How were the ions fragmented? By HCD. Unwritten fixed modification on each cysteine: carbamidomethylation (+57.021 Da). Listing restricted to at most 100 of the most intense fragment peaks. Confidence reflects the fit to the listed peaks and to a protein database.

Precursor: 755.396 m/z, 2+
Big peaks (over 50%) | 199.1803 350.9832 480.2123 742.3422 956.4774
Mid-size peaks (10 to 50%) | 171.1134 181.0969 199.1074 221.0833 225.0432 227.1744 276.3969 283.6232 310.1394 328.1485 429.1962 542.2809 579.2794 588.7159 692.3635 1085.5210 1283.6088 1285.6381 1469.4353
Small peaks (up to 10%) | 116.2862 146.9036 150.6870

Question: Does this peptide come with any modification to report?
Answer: Yes, namely oxidation on M12.

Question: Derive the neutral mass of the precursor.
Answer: The neutral mass is 1508.777 Da, from (m/z − 1.00728) × 2.

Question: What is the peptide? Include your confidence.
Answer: ILPTETIYVGEM[Oxidation]K (0.99)

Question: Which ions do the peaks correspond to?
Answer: PT-CO internal = 171.1134 | PT-H2O internal = 181.0969 | PT internal = 199.1074 | a2 = 199.1803 | b2 = 227.1744 | PTE-H2O internal = 310.1394 | PTE internal = 328.1485 | PTET internal = 429.1962 | y4 = 480.2123 | PTETI internal = 542.2809 | y5 = 579.2794 | y6 = 742.3422 | y8 = 956.4774 | y9 = 1085.5210 | y11 = 1283.6088

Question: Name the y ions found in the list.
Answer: y4, y5, y6, y8, y9 and y11.

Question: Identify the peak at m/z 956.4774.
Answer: It is y8 at m/z 956.4774: the last 8 residues (TIYVGEMK), charge 1+.

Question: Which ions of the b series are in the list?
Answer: b2.

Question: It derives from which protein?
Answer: MORN repeat-containing protein 5 (MORN5, Q5VZ52), residues 24 to 36.